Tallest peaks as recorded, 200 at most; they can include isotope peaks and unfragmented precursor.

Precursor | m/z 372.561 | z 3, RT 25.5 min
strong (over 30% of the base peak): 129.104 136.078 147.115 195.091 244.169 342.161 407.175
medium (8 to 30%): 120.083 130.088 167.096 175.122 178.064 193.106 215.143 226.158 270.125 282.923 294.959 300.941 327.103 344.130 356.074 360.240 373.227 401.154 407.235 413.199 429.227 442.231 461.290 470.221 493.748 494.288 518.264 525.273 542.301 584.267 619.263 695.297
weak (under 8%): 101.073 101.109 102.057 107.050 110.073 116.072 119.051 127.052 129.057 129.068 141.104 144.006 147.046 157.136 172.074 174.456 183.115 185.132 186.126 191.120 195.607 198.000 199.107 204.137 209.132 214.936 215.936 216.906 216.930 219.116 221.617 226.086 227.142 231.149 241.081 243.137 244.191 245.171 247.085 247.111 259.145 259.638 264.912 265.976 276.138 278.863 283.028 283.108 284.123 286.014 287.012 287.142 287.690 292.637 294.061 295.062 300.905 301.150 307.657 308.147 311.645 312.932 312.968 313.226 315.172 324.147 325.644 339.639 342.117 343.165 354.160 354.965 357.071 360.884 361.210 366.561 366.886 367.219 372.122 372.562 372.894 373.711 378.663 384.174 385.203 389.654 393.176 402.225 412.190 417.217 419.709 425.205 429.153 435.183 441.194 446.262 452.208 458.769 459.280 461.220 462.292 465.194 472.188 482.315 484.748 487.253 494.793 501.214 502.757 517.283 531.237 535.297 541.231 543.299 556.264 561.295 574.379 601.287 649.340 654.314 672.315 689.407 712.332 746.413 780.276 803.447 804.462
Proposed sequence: KALNDLTGKR (strong, 90%)
Modified residues: none; Elemental formula: C47H86N16O15; Theoretical neutral mass: 1114.6459 Da; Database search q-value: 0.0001; Taxon: Brochothrix thermosphacta; Residues the ladder does not order: none
Marked peaks:
101.109  a1
175.122  y1
183.115  b2-NH3
231.149  y4 2+
287.690  y5 2+
313.226  b3
360.240  y3
366.561  parent-H2O 3+
366.886  parent-NH3 3+
367.219  parent-NH3 3+ 13C
372.562  parent 3+
372.894  parent 3+ 13C
402.225  y7 2+
407.235  b8 2+
458.769  y8 2+
461.290  y4
462.292  y4 13C
494.288  y9 2+
494.793  y9 2+ 13C
525.273  b5-NH3
542.301  b5
543.299  b5 13C
574.379  y5
689.407  y6
803.447  y7
Apparently also in the isolation window: GHFAGNQYPK, 3+, precursor 373.52. Ions: y1 147.115, b2 195.091, y2 244.169, b3 342.161, b4 413.199, b5 470.221, y4 535.297, b6 584.267, y5 649.340

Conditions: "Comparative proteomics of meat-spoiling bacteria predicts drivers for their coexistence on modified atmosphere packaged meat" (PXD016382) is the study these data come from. Recorded for this sample: material: bacterial cells; medium: meat simulation medium; time: exponential growth phase. Proteins were digested with trypsin. Instrument = Q Exactive HF-X; fragmentation = HCD.